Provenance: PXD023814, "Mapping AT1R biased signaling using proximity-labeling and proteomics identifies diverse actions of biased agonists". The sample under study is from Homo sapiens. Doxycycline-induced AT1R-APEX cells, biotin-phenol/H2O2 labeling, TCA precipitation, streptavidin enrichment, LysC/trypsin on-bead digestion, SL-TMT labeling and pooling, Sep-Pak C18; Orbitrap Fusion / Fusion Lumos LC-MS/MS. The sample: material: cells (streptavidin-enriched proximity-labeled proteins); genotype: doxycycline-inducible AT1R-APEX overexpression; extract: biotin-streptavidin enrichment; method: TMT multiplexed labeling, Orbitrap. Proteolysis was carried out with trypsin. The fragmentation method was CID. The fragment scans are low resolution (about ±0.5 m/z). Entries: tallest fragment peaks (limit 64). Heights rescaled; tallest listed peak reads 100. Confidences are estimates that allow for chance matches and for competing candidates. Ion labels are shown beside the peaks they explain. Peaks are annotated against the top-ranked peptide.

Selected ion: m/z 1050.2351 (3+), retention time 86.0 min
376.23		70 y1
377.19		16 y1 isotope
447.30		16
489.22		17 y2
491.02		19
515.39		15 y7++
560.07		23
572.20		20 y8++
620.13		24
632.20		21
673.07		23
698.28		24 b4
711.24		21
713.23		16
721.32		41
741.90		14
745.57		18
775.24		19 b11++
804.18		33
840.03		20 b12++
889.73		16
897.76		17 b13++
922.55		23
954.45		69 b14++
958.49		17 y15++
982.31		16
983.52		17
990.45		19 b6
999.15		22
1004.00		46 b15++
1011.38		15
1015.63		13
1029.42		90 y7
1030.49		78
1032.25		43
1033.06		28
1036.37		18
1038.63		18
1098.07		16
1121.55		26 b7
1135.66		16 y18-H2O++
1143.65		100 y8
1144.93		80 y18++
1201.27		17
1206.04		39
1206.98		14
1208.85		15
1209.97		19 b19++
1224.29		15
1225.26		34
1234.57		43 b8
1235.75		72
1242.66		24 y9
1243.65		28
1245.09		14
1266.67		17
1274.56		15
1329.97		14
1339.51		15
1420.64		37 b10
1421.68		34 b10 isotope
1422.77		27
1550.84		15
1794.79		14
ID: [+229.1629]-LLEIYEMLGEEEDIVNPSNELIK[+229.1629]
Assignment confidence: 99%
Elemental formula: C135[13C]8H232N28[15N]2O46S
Calculated mass: 3147.6667 Da
Mass error: +5.3 ppm
Cleavages seen: 15 of 22
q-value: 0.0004
From protein: FYVE, RhoGEF and PH domain-containing protein 4 (FGD4, Q96M96)
Location: 403-425